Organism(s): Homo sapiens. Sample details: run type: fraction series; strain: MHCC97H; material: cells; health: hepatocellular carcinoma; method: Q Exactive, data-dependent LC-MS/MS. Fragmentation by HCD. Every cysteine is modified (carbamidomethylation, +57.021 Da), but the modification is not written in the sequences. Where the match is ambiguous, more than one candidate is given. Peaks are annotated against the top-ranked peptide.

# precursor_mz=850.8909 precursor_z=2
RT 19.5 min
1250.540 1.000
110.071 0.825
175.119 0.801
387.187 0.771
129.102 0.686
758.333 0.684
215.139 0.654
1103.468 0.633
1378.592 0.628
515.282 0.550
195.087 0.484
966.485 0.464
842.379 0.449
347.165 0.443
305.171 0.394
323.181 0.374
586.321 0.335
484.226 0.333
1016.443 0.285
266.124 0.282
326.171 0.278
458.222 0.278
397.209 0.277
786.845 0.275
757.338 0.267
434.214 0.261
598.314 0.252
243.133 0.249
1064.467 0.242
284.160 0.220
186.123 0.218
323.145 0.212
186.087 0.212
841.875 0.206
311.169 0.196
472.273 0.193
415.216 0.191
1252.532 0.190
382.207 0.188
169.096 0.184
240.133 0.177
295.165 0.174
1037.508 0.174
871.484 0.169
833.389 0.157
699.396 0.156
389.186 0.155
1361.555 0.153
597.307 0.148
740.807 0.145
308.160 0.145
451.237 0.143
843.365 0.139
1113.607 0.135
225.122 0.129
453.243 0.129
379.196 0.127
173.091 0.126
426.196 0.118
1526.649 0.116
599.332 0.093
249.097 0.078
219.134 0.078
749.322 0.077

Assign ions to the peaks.
y1 +R 175.119
y3 +GD 347.165
y4 +H 484.226
y5 +L 597.307
y6 +C 757.338
y8 +CV 1016.443
y9 +S 1103.468
y10 +F 1250.540
y11 +Q 1378.592
y12 2+ +H 758.333
y13 2+ +G 786.845
b2 +KG 186.123
b3 +H 323.181
b4 +Q 451.237
b5 +F 598.314
b13 1526.649
y11-NH3 1361.555
y12-H2O 2+ 749.322
b2-NH3 169.096
b3-H2O 305.171
b4-NH3 434.214
parent-H2O 2+ 841.875
parent-NH3 2+ 842.379
internal GH 195.087
internal HQ 266.124
internal GHQ 323.145
H immonium 110.071

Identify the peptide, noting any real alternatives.
KGHQFSCVCLHGDR
Reliability: secure, 99%
Other candidates: none found

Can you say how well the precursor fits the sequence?
Compared with the calculated m/z (850.8908), the error amounts to +0.1 ppm.

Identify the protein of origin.
ATP-dependent RNA helicase DDX1 (DDX1, Q92499), residues 536 to 549.